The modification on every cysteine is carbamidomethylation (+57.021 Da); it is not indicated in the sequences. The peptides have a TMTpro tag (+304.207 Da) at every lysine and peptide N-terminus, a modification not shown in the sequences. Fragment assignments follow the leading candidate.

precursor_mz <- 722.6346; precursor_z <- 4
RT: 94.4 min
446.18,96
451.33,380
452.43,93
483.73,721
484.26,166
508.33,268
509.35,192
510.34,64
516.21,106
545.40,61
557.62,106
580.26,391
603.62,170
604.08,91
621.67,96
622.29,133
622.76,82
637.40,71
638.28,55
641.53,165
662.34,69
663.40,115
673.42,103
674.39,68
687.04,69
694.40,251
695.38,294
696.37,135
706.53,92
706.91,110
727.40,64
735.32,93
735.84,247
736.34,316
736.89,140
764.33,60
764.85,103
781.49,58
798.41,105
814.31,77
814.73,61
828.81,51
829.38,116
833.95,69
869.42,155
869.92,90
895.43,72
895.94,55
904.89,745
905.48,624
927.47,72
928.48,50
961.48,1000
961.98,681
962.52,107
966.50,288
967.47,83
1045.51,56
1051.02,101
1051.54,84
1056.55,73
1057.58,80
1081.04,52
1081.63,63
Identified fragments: 451.33 [y1 +K]; 580.26 [y2 +E]; 727.40 [y3 +M[Oxidation]]; 798.41 [y4 +A]; 966.50 [y6 +PA]; 483.73 [y6^2]; 1051.54 [y16^2]; 833.95 [b12^2]; 869.92 [b13^2 +A]; 904.89 [b14^2 +A]; 961.48 [b15^2 +L]; 1045.51 [b17^2 +PA]; 1081.04 [b18^2 +A]; 452.43 [y1 M+1]; 967.47 [y6 M+1]
Potential peptides:
1. GLDPVEHVEEWAAALPAAM[Oxidation]EK (0.99)
Mods: oxidation on M19; Molecular formula: C117[13C]14H205N27[15N]4O39S; Calculated monoisotopic mass: 2886.5083 Da; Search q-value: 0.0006; Organism: Streptomyces formicae

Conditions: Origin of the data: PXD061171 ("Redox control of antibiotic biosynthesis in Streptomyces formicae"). Biological source: Streptomyces formicae. Sample details: material: whole-cell biomass; medium: SFM agar; time: 5 days growth. Protease used: trypsin. The spectra come from Orbitrap Eclipse, and fragmentation was by CID. Fragment m/z values are accurate only to about 0.5.